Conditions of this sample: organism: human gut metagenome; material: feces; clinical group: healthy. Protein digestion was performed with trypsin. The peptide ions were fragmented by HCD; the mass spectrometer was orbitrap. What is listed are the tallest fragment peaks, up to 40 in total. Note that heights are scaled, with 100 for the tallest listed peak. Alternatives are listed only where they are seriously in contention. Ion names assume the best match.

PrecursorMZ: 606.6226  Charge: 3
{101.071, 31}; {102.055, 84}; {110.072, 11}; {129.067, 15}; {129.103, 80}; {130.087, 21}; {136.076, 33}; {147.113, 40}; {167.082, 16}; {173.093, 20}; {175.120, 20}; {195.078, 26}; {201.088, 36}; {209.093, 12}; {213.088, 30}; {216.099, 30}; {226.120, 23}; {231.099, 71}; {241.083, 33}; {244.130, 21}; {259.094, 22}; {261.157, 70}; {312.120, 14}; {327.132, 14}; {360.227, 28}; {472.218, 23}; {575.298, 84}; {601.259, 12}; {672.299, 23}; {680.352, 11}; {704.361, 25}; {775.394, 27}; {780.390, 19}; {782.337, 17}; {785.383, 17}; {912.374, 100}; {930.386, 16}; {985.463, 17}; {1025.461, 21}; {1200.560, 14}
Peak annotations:
147.113 → y1 +K
261.157 → y2 +N
360.227 → y3 +V
704.361 → y6 +ESQ
775.394 → y7 +A
680.352 → y12++
780.390 → y14++ +AE
259.094 → b2 +EE
930.386 → b8
129.103 → y1-H2O
130.087 → y1-NH3
244.130 → y2-NH3
241.083 → b2-H2O
312.120 → b3-H2O
912.374 → b8-H2O
1025.461 → b9-H2O
102.055 → a1
231.099 → a2
173.093 → internal EA-CO
201.088 → internal EA
216.099 → internal SQ
472.218 → internal ERAD
101.071 → imm. Q
Leading candidate: EEAEERADIAESQVNK
Match probability: 0.99
PTMs: none; Precursor error: +1.1 ppm; Share of listed intensity explained: 69%; Cleavages seen: 8 of 15; Specificity: one end was not made by the enzyme; Order not fixed by the main ion series: A3-E4, E5-D8, E11-Q13